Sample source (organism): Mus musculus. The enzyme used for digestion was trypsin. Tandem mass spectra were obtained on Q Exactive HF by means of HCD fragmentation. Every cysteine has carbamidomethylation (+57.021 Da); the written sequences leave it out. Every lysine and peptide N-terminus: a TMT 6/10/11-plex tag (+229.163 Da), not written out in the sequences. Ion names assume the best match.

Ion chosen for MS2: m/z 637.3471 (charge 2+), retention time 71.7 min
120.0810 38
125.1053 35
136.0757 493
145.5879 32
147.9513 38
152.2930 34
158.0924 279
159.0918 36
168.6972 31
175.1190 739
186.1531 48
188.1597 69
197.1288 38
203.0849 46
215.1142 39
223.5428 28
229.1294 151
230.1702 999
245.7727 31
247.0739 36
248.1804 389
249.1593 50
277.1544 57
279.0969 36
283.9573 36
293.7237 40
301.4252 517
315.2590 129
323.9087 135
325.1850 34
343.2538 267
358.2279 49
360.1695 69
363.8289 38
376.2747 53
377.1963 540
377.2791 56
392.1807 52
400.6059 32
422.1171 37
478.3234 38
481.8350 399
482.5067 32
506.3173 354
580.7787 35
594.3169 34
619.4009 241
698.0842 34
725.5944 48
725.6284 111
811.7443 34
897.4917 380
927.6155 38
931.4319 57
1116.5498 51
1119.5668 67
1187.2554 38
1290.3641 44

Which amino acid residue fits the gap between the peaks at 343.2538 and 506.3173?
The interval measures 163.0635 and matches tyrosine (Y), residue mass 163.0633.

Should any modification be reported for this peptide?
Modifications to report: none.

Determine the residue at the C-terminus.
Arginine, symbol R.

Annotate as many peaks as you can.
| m/z | ion |
|---|---|
| 175.1190 | y1 +R |
| 377.1963 | y3 +MA |
| 931.4319 | y7 |
| 343.2538 | b1 +L |
| 506.3173 | b2 +Y |
| 619.4009 | b3 +L |
| 897.4917 | b5 +YD |
| 158.0924 | y1-NH3 |
| 229.1294 | y2-NH3 |
| 360.1695 | y3-NH3 |
| 315.2590 | a1 |
| 478.3234 | a2 |
| 203.0849 | MA internal |
| 247.0739 | DM internal |
| 249.1593 | YL-CO internal |
| 277.1544 | YL internal |
| 279.0969 | YD internal |
| 392.1807 | LYD internal |
| 136.0757 | immonium Y |
| 230.1702 | intact tag |

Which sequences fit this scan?
LYLYDMAR 90%

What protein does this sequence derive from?
CST complex subunit TEN1 (Ten1, Q9D7K2), residues 31 to 38.

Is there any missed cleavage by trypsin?
No, none.

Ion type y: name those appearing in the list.
y1, y3 and y7.

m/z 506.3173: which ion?
m/z: 506.3173 | Ion: b2 | Description: the first 2 residues (LY), charge 1+